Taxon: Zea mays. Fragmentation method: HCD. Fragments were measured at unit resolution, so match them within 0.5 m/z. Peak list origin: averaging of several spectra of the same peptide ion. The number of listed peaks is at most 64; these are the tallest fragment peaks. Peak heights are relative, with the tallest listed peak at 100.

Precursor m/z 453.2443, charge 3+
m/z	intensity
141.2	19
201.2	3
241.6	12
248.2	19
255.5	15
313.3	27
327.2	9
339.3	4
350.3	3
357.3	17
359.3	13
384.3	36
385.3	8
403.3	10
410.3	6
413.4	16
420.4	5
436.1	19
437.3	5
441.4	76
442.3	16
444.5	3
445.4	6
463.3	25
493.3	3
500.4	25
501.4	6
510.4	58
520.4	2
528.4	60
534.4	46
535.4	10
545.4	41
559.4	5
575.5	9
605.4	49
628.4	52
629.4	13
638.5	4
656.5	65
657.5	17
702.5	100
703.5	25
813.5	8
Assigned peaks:
- 248.2: y2+ +TK
- 463.3: y4+ +SQ
- 534.4: y5+ +A
- 605.4: y6+ +A
- 702.5: y7+ +P
- 313.3: b3+ +RGV
- 384.3: b4+ +A
- 441.4: b5+ +G
- 528.4: b6+ +S
- 656.5: b7+ +Q
- 359.3: y3-NH3+
- 445.4: y4-H2O+
- 813.5: y8-NH3+
- 510.4: b6-H2O+
- 638.5: b7-H2O+
- 500.4: a6+
- 385.3: b4+ 13C
- 442.3: b5+ 13C
- 535.4: y5+ 13C
- 657.5: b7+ 13C
- 703.5: y7+ 13C
Peptide candidates: {"RGVAGSQPAASQTK": "99%"}
Elemental formula: C55H96N20O20
Calculated mass: 1356.7110 Da
Share of listed intensity explained: 72%
Backbone bonds with an ion: 9 of 13